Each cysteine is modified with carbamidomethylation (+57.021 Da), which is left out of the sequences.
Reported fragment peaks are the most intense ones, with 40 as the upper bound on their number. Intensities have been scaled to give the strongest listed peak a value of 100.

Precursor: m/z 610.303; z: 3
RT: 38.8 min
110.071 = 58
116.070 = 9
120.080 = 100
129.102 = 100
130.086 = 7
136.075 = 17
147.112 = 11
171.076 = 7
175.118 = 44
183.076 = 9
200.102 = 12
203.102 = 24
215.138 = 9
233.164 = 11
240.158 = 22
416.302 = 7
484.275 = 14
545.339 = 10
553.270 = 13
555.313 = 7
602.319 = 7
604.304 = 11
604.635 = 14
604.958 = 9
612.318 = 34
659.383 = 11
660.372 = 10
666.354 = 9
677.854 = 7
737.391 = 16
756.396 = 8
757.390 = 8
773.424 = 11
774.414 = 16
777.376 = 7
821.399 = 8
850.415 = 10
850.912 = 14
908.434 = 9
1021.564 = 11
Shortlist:
#1 KFLESTDSFNN(+0.98)ELKR - weak
#2 KFLESTDSFN(+0.98)NELKR - weak
From protein: SWI/SNF-related matrix-associated actin-dependent regulator of chromatin subfamily E member 1 (SMARCE1, Q969G3)
Position in protein: 258-272
Protein's organism: Homo sapiens
Observed mass: 1827.887 Da
Assigned peaks, assuming the first:
110.071 = 58 (unassigned)
116.070 = 9 (unassigned)
120.080 = 100 (imm F)
129.102 = 100 (unassigned)
130.086 = 7 (unassigned)
136.075 = 17 (unassigned)
147.112 = 11 (unassigned)
171.076 = 7 (unassigned)
175.118 = 44 (y1)
183.076 = 9 (unassigned)
200.102 = 12 (unassigned)
203.102 = 24 (unassigned)
215.138 = 9 (unassigned)
233.164 = 11 (unassigned)
240.158 = 22 (unassigned)
416.302 = 7 (y3)
484.275 = 14 (unassigned)
545.339 = 10 (y4)
553.270 = 13 (y9-H2O++)
555.313 = 7 (unassigned)
602.319 = 7 (unassigned)
604.304 = 11 (precursor-H2O+++)
604.635 = 14 (precursor-NH3+++)
604.958 = 9 (unassigned)
612.318 = 34 (unassigned)
659.383 = 11 (unassigned)
660.372 = 10 (y5)
666.354 = 9 (unassigned)
677.854 = 7 (unassigned)
737.391 = 16 (unassigned)
756.396 = 8 (y6-H2O)
757.390 = 8 (y6-NH3)
773.424 = 11 (unassigned)
774.414 = 16 (y6)
777.376 = 7 (y13++)
821.399 = 8 (b7)
850.415 = 10 (unassigned)
850.912 = 14 (y14++)
908.434 = 9 (b8)
1021.564 = 11 (unassigned)

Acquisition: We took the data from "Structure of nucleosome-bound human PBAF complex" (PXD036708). Material from Homo sapiens was analysed. The peptides come from proteins digested with trypsin. Fragment spectra were generated by HCD and measured on Q Exactive.